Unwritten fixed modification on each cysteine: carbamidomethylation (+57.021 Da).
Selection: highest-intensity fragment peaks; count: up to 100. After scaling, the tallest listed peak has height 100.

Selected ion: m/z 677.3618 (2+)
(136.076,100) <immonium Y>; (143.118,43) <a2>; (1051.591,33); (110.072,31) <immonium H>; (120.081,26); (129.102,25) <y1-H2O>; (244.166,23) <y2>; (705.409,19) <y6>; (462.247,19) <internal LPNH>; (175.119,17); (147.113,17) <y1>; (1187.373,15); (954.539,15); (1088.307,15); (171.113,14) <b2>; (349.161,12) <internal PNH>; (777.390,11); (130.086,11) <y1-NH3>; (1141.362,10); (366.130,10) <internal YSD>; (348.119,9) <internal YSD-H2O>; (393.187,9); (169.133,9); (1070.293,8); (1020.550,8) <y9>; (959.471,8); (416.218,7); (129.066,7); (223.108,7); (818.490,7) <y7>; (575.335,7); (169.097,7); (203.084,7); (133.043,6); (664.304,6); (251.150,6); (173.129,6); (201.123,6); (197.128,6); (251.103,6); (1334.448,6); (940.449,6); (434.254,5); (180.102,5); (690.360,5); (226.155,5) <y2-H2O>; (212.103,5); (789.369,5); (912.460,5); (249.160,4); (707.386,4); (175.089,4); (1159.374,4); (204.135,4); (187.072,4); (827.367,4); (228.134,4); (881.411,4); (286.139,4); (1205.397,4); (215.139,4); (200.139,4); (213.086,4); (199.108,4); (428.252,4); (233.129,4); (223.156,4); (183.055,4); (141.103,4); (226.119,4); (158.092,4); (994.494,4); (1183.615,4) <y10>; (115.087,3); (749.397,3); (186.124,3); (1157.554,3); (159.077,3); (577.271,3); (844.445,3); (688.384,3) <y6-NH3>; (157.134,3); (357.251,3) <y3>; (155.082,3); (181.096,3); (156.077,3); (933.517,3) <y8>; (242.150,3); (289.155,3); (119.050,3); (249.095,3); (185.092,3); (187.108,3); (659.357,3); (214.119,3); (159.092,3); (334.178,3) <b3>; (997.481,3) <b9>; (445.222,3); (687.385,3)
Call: GIYSDLPNHLPK
Match probability: 0.99
Next best: none
Formula: C62H96N16O18; Precursor error: +0.1 ppm; Intensity explained: 45%; Backbone bonds with an ion: 8 of 11; Observed mass: 1352.709 Da; Residues whose order the peaks leave open: G1-I2, P7-H9

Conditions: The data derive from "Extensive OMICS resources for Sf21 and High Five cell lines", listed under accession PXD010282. Organisms in this study: Spodoptera frugiperda and Trichoplusia ni. Experimental condition: strain: Sf21; material: cells; extract: tryptic peptides, high pH reversed-phase prefractionated; method: MaxQuant Andromeda peak list, HCD FTMS. Digestion: trypsin. Where isotope peaks gave a fragment's charge, it was converted to its singly charged m/z.